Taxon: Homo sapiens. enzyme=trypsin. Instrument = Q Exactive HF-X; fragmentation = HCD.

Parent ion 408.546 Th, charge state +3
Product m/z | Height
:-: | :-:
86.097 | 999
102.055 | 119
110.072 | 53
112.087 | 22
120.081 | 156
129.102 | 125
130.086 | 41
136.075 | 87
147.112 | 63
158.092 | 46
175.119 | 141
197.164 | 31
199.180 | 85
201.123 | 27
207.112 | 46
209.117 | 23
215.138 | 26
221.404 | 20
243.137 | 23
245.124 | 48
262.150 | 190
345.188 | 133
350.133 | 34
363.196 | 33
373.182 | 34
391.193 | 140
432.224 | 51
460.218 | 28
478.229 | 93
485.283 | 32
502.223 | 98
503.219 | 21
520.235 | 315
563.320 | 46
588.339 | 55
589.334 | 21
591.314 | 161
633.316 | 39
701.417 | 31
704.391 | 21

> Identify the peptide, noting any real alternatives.
KYADLLEESR
Match probability: 0.99

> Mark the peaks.
y1 175.119
y2 262.150
y3 391.193
y4 520.235
y5 633.316
b4 478.229
b5 591.314
b6 704.391
y1-17 158.092
y2-17 245.124
y3-18 373.182
y4-18 502.223
b3-18 345.188
b4-18 460.218
a5 563.320
internal YAD 350.133
Imm-L/I 86.097
Imm-E 102.055
Imm-R-17 112.087
Imm-Y 136.075

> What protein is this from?
Gamma-taxilin (TXLNG, Q9NUQ3), residues 162 to 171.